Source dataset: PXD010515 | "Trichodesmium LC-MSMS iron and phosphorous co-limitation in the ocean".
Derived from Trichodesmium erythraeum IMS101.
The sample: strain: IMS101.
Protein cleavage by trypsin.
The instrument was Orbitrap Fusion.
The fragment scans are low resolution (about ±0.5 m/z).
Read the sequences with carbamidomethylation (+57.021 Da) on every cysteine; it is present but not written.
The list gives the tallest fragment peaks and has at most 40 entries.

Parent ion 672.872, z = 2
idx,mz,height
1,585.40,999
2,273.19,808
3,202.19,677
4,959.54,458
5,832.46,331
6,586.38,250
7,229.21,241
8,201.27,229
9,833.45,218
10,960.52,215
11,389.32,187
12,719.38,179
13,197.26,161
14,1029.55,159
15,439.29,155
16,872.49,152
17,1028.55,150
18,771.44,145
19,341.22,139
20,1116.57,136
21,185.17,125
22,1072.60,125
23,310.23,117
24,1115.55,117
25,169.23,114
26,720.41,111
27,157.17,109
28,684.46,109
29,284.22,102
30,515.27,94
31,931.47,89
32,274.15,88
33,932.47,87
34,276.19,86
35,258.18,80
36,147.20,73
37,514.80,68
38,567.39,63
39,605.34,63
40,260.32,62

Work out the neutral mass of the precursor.
1343.729 Da, found by subtracting 1.00728 from the m/z and multiplying the difference by 2.

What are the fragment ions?
y1 = 147.20, y2 = 276.19, y3 = 389.32, y5 = 585.40, y6 = 684.46, y7 = 771.44, y8 = 872.49, y9 = 959.54, y10 = 1072.60, b2 = 202.19, b3 = 273.19, y2-H2O = 258.18, y5-H2O = 567.39, b2-NH3 = 185.17, y5 isotope = 586.38, y9 isotope = 960.52

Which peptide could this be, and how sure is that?
SNAISTSVPVIEK [99%]

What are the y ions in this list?
y1, y2, y3, y5, y6, y7, y8, y9 and y10.

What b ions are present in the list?
b2 and b3.